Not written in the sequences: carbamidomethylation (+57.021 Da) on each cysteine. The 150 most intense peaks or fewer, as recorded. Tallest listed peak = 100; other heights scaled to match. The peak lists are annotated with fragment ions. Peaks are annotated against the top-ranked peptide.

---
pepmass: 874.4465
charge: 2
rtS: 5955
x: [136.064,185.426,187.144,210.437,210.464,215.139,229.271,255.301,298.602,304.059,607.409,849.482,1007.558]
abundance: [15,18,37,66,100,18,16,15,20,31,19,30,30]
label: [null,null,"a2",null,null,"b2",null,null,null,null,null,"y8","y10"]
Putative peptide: TIYDTFSAFGNIISAK (confidence 60%)

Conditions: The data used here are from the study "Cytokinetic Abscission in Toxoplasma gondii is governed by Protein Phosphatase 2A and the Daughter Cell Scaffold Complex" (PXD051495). Sample source (organism): Toxoplasma gondii. Protease used: trypsin. Spectrometer: Q Exactive HF.